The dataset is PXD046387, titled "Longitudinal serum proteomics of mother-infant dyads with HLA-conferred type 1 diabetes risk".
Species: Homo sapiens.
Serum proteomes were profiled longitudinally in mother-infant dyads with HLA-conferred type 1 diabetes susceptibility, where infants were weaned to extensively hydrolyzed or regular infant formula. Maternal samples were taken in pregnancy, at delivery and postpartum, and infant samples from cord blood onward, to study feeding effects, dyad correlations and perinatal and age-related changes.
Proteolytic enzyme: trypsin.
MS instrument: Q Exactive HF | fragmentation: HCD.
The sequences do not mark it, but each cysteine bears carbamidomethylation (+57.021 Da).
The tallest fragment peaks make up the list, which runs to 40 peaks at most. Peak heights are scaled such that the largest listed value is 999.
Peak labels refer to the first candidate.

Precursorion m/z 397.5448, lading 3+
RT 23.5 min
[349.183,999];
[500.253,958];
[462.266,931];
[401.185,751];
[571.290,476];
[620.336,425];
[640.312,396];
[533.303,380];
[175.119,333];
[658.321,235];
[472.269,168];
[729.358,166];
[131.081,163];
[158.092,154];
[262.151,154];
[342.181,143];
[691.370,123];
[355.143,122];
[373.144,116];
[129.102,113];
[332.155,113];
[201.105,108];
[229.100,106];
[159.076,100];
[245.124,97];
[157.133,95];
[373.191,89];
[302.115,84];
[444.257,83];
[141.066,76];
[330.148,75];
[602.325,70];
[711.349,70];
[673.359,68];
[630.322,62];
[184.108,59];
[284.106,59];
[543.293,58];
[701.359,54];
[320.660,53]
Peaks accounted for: y1 (175.119) | y2 (262.151) | y3 (349.183) | y4 (462.266) | y5 (533.303) | y6 (620.336) | y7 (691.370) | b3 (330.148) | b4 (401.185) | b5 (500.253) | b6 (571.290) | b7 (658.321) | b8 (729.358) | y1-NH3 (158.092) | y2-NH3 (245.124) | y3-NH3 (332.155) | y4-H2O (444.257) | y6-H2O (602.325) | y7-H2O (673.359) | b2-H2O (229.100) | b7-H2O (640.312) | b8-H2O (711.349) | a4 (373.191) | a6 (543.293) | internal AS-CO (131.081) | internal AS-H2O (141.066) | internal AS (159.076)
Candidate sequences:
1) M[Oxidation]VT[Dehydrated]AVASALSSR	80%